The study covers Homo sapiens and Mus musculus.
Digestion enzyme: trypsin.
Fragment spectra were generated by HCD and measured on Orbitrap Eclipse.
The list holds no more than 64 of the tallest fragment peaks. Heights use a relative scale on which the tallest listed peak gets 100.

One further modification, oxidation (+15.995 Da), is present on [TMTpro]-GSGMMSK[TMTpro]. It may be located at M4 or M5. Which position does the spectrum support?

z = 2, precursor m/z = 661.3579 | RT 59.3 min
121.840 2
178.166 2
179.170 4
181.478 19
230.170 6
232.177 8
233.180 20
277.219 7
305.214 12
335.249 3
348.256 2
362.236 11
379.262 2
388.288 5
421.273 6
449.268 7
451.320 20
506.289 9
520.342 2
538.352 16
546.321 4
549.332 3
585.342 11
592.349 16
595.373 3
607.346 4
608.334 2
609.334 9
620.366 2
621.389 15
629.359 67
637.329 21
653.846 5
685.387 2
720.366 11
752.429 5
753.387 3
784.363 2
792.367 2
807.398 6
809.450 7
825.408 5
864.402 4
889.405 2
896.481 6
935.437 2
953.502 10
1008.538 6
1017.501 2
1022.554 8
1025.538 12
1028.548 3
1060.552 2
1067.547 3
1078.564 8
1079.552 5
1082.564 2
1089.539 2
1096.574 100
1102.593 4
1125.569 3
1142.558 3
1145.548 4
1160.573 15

A fit to b4 at 637.329 and y3 at 685.387 is obtained with M5 and not with M4. Localized to M5: [TMTpro]-GSGMM[Oxidation]SK[TMTpro].

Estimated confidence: 99%
Fragment assignments: 451.320 (y1), 538.352 (y2), 685.387 (y3), 362.236 (b1), 449.268 (b2), 506.289 (b3), 637.329 (b4), 784.363 (b5), 520.342 (y2-H2O), 621.389 (y3-CH4SO), 752.429 (y4-CH4SO), 809.450 (y5-CH4SO), 896.481 (y6-CH4SO), 720.366 (b5-CH4SO), 807.398 (b6-CH4SO), 421.273 (a2), 609.334 (a4), 629.359 (prec-CH4SO²⁺), 305.214 (tag ion)